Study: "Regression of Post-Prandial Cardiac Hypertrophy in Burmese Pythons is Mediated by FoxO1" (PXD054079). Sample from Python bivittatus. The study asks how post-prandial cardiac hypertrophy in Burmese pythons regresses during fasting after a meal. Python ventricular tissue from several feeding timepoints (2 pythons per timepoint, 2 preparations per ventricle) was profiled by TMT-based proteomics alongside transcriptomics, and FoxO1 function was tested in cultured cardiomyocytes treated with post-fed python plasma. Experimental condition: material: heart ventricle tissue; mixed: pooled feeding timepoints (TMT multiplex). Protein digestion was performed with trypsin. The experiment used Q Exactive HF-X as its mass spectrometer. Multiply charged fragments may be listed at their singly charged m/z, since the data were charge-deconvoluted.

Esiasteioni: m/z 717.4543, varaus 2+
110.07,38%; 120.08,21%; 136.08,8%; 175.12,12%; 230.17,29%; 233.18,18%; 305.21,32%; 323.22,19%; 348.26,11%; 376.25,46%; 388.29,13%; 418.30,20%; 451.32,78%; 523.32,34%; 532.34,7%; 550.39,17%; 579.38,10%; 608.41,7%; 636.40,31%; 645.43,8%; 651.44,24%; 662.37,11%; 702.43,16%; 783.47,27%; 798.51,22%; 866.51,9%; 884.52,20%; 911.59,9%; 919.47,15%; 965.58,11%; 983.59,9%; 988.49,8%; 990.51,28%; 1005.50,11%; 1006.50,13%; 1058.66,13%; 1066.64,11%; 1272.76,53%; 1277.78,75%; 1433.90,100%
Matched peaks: 451.32 (y1 +K[+304.2071]), 550.39 (y2 +V), 651.44 (y3 +T), 798.51 (y4 +F), 911.59 (y5 +L), 1058.66 (y6 +F), 376.25 (b1 +[+304.2071]-A), 523.32 (b2 +F), 636.40 (b3 +L), 783.47 (b4 +F), 884.52 (b5 +T), 983.59 (b6 +V), 866.51 (b5-H2O), 965.58 (b6-H2O), 348.26 (a1), 608.41 (a3), 1433.90 (prec), 120.08 (imm. F), 305.21 (intact tag)
Candidates:
1. [+304.2071]-AFLFTVK[+304.2071], probability 99%
PTMs: a TMTpro tag on the N-terminus and a TMTpro tag on K7 | Chemical formula: C58[13C]14H114N10[15N]4O15 | Theoretical neutral mass: 1432.8939 Da | Backbone bonds with an ion: 6 of 6 | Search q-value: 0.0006 | Protein match: Plasminogen (PLG, A0A9F5J4Y1) | Location: 63-69 | Precursor neutral mass: 1432.894 Da | Order not shown by the fragments: none